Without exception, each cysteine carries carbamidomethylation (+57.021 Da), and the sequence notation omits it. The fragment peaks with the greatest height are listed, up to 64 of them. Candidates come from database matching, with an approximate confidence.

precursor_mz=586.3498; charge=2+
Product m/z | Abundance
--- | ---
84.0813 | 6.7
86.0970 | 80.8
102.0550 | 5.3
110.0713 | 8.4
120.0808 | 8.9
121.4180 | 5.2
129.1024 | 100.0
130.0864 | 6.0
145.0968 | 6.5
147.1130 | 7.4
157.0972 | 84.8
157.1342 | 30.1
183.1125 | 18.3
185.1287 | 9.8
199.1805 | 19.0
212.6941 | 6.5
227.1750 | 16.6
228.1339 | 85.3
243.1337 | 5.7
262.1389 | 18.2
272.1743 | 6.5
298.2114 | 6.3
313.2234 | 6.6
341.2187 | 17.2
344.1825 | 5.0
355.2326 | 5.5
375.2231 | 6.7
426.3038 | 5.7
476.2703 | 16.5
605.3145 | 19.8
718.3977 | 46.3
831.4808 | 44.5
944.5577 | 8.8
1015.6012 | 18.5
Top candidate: GVALLIETIDK (prob. 0.99)
Modifications: none | Formula: C53H94N12O17 | Precursor error: -0.8 ppm | Explained intensity: 90% | Cleavages seen: 9 of 10 | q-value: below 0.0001
Marked peaks:
immonium K-NH3 84.0813
immonium L/I 86.0970
immonium E 102.0550
a2 129.1024
y1-NH3 130.0864
y1 147.1130
b2 157.0972
internal AL-CO 157.1342
internal AL 185.1287
internal LL-CO 199.1805
internal LL 227.1750
b3 228.1339
internal IE 243.1337
y2 262.1389
internal ALL 298.2114
a4 313.2234
b4 341.2187
internal IET 344.1825
y3 375.2231
y4 476.2703
y5 605.3145
y6 718.3977
y7 831.4808
y8 944.5577
y9 1015.6012

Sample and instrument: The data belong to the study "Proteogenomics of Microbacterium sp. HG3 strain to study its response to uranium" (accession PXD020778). This one is from Microbacterium sp. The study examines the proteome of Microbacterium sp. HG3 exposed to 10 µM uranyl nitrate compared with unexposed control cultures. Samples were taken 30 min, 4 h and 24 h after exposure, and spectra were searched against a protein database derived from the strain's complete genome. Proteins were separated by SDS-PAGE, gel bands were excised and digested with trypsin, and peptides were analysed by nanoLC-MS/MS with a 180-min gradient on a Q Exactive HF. Conditions of this sample: strain: HG3. Proteins were digested with trypsin. The mass spectrometer used for acquisition was Q Exactive HF.